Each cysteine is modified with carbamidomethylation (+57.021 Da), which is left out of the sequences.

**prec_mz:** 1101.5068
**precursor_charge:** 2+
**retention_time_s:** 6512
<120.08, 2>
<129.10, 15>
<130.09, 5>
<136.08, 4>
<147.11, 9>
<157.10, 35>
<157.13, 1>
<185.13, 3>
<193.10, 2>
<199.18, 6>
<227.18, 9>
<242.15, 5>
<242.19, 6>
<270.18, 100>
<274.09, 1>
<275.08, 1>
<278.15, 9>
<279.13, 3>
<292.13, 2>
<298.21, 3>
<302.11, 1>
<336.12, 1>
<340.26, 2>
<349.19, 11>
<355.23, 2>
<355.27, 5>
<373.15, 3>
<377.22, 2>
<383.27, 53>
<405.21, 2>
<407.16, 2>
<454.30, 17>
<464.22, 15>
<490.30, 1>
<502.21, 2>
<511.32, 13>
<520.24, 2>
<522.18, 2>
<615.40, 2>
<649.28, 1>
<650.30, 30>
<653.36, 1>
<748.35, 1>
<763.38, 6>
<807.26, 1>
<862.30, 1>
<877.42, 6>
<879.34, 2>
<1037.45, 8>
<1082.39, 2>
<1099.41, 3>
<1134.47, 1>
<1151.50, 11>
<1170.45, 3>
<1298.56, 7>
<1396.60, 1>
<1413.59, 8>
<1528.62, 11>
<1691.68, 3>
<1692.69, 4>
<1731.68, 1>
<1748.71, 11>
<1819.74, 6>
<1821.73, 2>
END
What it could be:
1. [+43.0058]-LLLAGYDDFNCNIWDAMK, probability 99%
PTMs: carbamylation on the N-terminus
Molecular formula: C98H144N24O30S2
Monoisotopic mass: 2200.9922 Da
Mass error: +3.1 ppm
Backbone bonds with an ion: 17 of 17
Neutral mass: 2200.999 Da
Annotated peaks: immonium F = 120.08, a1 = 129.10, y1-17 = 130.09, immonium Y = 136.08, y1 = 147.11, b1 = 157.10, internal-LA-28 = 157.13, internal-LA = 185.13, internal-LL-28 = 199.18, internal-LL = 227.18, internal-LAG = 242.15, a2 = 242.19, b2 = 270.18, internal-NC = 275.08, y2 = 278.15, internal-AGY = 292.13, internal-LLA = 298.21, internal-WD = 302.11, internal-GYD = 336.12, y3 = 349.19, internal-LLAG = 355.23, a3 = 355.27, internal-WDA = 373.15, b3 = 383.27, internal-LAGY = 405.21, internal-AGYD = 407.16, b4 = 454.30, y4 = 464.22, internal-NCNI = 502.21, b5 = 511.32, y5 = 650.30, y6 = 763.38, y7 = 877.42, y8 = 1037.45, y9-17 = 1134.47, y9 = 1151.50, y10 = 1298.56, y11 = 1413.59, y12 = 1528.62, y13 = 1691.68, y13 isotope = 1692.69, y14-17 = 1731.68, y14 = 1748.71, y15 = 1819.74

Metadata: Species sampled: Homo sapiens. Sample conditions: material: bladder tissue; method: LC-MS/MS, Q Exactive HF. The protease used was trypsin. Ions fragmented via HCD.